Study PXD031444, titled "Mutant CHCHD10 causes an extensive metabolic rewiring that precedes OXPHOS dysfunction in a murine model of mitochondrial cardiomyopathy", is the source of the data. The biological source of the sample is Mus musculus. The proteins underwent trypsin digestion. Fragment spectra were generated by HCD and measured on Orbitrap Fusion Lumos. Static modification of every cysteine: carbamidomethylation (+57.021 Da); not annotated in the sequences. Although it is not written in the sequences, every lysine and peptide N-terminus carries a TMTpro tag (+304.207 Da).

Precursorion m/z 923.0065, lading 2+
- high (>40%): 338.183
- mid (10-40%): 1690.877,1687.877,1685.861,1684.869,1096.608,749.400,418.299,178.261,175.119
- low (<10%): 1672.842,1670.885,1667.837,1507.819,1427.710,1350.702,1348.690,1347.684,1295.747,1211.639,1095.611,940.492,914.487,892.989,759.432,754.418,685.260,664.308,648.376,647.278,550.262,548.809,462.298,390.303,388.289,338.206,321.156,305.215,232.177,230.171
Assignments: 175.12 = y1 +R | 338.18 = y2 +Y | 550.26 = y4 +PD | 664.31 = y5 +N | 1096.61 = y6 +K | 548.81 = y6^2 | 1211.64 = y7 +D | 1427.71 = y9 +SE | 418.30 = b1 +I | 749.40 = b4 +SED | 1295.75 = b6 +KN | 648.38 = b6^2 | 1507.82 = b8 +PD | 754.42 = b8^2 | 1670.89 = b9 +Y | 321.16 = y2-17 | 647.28 = y5-17 | 390.30 = a1 | 914.49 = prec-17^2 | 759.43 = internal DKNP | 305.22 = whole tag
Rank 1: ISEDKNPDYR (99%)
Calculated monoisotopic mass: 1843.9925 Da; Precursor error: +3.2 ppm; Backbone bonds with an ion: 7 of 9; Source protein: Junction plakoglobin (Jup, Q02257); Protein positions: 652-661; Order taken from the database: S2-E3, P7-D8